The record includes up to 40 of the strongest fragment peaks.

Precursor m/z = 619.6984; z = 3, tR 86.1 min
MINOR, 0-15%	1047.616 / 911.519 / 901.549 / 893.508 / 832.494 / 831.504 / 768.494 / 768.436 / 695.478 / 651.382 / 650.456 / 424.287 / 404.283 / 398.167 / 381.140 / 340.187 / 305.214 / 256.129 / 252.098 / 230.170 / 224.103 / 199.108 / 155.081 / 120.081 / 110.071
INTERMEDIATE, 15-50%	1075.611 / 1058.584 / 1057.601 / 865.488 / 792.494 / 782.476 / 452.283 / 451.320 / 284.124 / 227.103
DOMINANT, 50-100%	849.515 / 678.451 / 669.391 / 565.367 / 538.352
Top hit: (tmtpro)-FLINGPEIMSK(tmtpro) (very high)
Mods: a TMTpro tag on the N-terminus and a TMTpro tag on K11; Calculated monoisotopic mass: 1856.0727 Da; Bonds covered: 10 of 10; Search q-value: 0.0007; Protein's organism: Rattus norvegicus; Stretches of unproven order: none
Annotated peaks: 451.32 [y1+]; 538.35 [y2+]; 669.39 [y3+]; 782.48 [y4+]; 911.52 [y5+]; 452.28 [b1+]; 565.37 [b2+]; 678.45 [b3+]; 792.49 [b4+]; 849.52 [b5+]; 1075.61 [b7+]; 651.38 [y3-H2O+]; 893.51 [y5-H2O+]; 831.50 [b5-H2O+]; 832.49 [b5-NH3+]; 1057.60 [b7-H2O+]; 1058.58 [b7-NH3+]; 424.29 [a1+]; 650.46 [a3+]; 1047.62 [a7+]; 155.08 [internal GP]; 199.11 [internal PE-CO]; 227.10 [internal PE]; 284.12 [internal GPE]; 340.19 [internal PEI]; 398.17 [internal NGPE]; 120.08 [imm(F)]; 305.21 [tag ion]

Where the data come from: The sample derives from Rattus norvegicus. Experimental condition: material: hippocampus; time: young adult (8 weeks old at start); tmt mix: ethanol gavage and water gavage rats; fraction: 18. Enzyme: trypsin. Source instrument: Q Exactive HF.